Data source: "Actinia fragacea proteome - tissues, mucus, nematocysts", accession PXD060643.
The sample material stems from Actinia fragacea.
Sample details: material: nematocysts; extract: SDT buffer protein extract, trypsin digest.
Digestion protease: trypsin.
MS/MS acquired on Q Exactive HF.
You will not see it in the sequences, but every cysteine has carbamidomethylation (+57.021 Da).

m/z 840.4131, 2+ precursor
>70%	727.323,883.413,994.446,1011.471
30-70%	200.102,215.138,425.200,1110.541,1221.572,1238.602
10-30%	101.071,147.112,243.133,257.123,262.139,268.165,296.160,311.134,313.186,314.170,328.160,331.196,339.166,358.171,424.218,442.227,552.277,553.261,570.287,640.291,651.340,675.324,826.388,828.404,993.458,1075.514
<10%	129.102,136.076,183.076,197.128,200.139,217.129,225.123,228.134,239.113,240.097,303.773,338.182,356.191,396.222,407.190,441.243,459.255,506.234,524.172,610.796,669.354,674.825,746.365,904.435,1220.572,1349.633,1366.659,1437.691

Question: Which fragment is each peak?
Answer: 147.112 -> y1 +K, 262.139 -> y2 +D, 425.200 -> y3 +Y, 553.261 -> y4 +Q, 640.291 -> y5 +S, 727.323 -> y6 +S, 826.388 -> y7 +V, 883.413 -> y8 +G, 1011.471 -> y9 +Q, 506.234 -> y9++, 1110.541 -> y10 +V, 1238.602 -> y11 +Q, 1366.659 -> y12 +Q, 1437.691 -> y13 +A, 243.133 -> b2 +EL, 314.170 -> b3 +A, 442.227 -> b4 +Q, 570.287 -> b5 +Q, 669.354 -> b6 +V, 129.102 -> y1-H2O, 407.190 -> y3-H2O, 993.458 -> y9-H2O, 994.446 -> y9-NH3, 1221.572 -> y11-NH3, 610.796 -> y11-H2O++, 1349.633 -> y12-NH3, 674.825 -> y12-H2O++, 675.324 -> y12-NH3++, 225.123 -> b2-H2O, 296.160 -> b3-H2O, 424.218 -> b4-H2O, 552.277 -> b5-H2O, 651.340 -> b6-H2O, 215.138 -> a2, 200.102 -> internal AQ, 200.139 -> internal QV-CO, 228.134 -> internal QV, 257.123 -> internal QQ, 313.186 -> internal LAQ, 328.160 -> internal AQQ, 356.191 -> internal QQV, 441.243 -> internal LAQQ, 101.071 -> immonium Q, 136.076 -> immonium Y

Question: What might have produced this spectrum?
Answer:
1. ELAQQVQGVSSQYDK (prob. 99%)